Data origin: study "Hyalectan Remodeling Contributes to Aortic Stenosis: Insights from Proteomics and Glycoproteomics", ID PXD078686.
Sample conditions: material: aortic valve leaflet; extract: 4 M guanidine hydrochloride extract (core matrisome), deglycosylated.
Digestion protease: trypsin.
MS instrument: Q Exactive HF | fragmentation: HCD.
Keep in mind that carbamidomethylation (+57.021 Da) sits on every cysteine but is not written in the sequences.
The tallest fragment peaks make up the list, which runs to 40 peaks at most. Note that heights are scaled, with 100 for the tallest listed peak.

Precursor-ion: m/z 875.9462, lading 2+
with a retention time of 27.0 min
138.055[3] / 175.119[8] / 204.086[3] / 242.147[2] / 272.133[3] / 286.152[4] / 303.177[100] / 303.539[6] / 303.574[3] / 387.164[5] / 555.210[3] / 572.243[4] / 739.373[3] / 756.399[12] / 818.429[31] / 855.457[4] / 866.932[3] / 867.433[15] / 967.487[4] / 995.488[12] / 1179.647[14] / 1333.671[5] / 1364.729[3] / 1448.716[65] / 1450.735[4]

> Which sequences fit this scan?
DRDGQPQVVPVAADQR [0.99]

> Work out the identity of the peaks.
175.119 y_1; 303.177 y_2; 756.399 y_7; 855.457 y_8; 1179.647 y_11; 1364.729 y_13; 818.429 y_15^2; 272.133 b_2; 387.164 b_3; 572.243 b_5; 995.488 b_9; 1333.671 b_13; 1448.716 b_14; 286.152 y_2-NH3; 739.373 y_7-NH3; 555.210 b_5-NH3; 967.487 a_9; 866.932 parent-H2O^2; 867.433 parent-NH3^2; 242.147 int(VAA)

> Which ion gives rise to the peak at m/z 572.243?
The peak at m/z 572.243 is assigned to b_5, which represents the first 5 residues (DRDGQ), charge 1+.

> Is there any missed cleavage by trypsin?
Cleavage was missed after R2, for a total of 1.